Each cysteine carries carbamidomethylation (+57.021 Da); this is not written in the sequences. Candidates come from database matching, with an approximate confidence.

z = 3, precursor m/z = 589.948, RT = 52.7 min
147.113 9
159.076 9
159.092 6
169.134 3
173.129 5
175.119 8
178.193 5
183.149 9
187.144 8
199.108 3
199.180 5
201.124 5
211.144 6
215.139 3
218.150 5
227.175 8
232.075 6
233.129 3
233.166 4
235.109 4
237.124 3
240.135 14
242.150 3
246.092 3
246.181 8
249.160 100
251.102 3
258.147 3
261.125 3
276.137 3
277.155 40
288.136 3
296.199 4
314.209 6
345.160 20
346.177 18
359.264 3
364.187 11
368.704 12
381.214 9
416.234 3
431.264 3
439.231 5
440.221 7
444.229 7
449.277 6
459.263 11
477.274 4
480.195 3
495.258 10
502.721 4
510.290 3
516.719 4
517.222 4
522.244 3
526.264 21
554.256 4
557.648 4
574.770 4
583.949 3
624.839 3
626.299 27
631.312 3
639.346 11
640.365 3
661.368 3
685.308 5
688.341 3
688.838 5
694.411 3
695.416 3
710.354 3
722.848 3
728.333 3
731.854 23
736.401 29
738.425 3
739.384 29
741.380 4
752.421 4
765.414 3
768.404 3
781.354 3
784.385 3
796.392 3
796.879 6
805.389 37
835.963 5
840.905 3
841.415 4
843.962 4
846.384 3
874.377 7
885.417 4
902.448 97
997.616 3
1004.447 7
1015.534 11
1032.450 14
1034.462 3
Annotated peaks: y14^2+ (805.389) | y6 (736.401) | y13^2+ (731.854) | y4 (526.264) | int(LSY-H2O) (346.177) | b10 (1032.450) | y6^2+ (368.704) | y5 (639.346) | int(LSY) (364.187) | b2 (159.076) | y1 (175.119) | a10 (1004.447) | y14-NH3^2+ (796.879) | y3 (439.231) | y10^2+ (574.770) | y14-H2O^2+ (796.392) | y11^2+ (631.312) | precursor-H2O^3+ (583.949) | y15^2+ (840.905) | y13-H2O^2+ (722.848) | y12^2+ (688.341) | b3-H2O (288.136)
Best hit: SAFSNLFGGEPLSYTR plus a sodium ion in place of a proton (+21.982 Da), site not determined
Certainty: high, 90%
Lower-ranked matches: none close
Protein: Transferrin receptor protein 1 (TFRC, P02786)
Residues: 7-22
Protein's organism: Homo sapiens
Neutral mass: 1766.822 Da

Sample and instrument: This sample is of Homo sapiens origin. Peptides were produced with trypsin as the protease. Instrument: Orbitrap Fusion Lumos (fragmentation by HCD).